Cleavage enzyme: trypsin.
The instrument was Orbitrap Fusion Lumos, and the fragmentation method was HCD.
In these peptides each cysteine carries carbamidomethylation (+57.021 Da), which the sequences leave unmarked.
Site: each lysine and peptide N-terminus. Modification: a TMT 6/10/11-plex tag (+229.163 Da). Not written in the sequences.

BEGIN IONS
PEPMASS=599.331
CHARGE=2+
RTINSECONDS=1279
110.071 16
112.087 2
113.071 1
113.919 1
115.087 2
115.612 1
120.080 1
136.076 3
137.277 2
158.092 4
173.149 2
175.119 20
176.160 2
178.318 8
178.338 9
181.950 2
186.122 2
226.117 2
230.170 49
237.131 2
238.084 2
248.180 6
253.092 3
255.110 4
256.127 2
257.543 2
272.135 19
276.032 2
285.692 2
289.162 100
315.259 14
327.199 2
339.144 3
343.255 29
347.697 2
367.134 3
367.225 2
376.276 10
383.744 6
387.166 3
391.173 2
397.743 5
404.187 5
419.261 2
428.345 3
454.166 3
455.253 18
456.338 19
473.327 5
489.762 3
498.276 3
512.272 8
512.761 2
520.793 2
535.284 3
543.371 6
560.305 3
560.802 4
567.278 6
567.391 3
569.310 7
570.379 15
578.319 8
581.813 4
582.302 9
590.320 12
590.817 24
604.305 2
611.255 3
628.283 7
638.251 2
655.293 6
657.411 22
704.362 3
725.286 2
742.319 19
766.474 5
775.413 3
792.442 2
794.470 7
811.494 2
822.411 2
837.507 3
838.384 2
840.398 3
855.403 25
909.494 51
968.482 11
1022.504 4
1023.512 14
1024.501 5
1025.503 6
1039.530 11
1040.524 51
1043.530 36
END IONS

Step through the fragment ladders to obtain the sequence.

Precursor record: m/z 599.331 | charge 2+ | neutral mass 1196.647 Da.

Take water plus a proton (19.018) as the start and read the y series from the C-terminus:
y1 175.119: +156.101 = R
y2 289.162: +114.043 = N
y3 404.187: +115.025 = D
y(n) 655.293: +251.106 = a gap that may be H + N (this step gives no order)
y(n) 742.319: +87.026 = S
y(n) 855.403: +113.084 = L/I
Between the last y ion and the whole peptide (MH+): 342.25 = L/I with the terminal +229.16

The b series goes from the N-terminus, and its starting value is a proton (1.007):
b1 343.255: +342.248 = L/I with the terminal +229.16
b2 456.338: +113.083 = L/I
b3 543.371: +87.033 = S
b(n) 657.411: +114.040 = possibly N, or G + G
b(n) 794.470: +137.059 = H
b(n) 909.494: +115.024 = D
The whole peptide (MH+ - H2O) lies 270.15 above the last b ion, matching a gap that may be N + R (this step gives no order)

What the steps support is LLS<gap 114.040>HDNR; they leave the rest open. I and L are not distinguished.

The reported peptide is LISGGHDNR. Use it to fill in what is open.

114.040: GG, 114.043 by calculation
The whole peptide comes to 1196.646 Da, against 1196.647 measured.

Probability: 99%
Peak identities: immonium H at 110.071, immonium R-NH3 at 112.087, y1-NH3 at 158.092, y1 at 175.119, whole tag at 230.170, int. HD at 253.092, y2-NH3 at 272.135, y2 at 289.162, a1 at 315.259, b1 at 343.255, int. HDN at 367.134, y3-NH3 at 387.166, b6^2 at 397.743, y3 at 404.187, a2 at 428.345, b7^2 at 455.253, b2 at 456.338, b8^2 at 512.272, b3 at 543.371, precursor-H2O^2 at 590.320, precursor-NH3^2 at 590.817, y6 at 655.293, b5 at 657.411, y7-NH3 at 725.286, y7 at 742.319, a6 at 766.474, b6 at 794.470, y8-NH3 at 838.384, y8 at 855.403, b7 at 909.494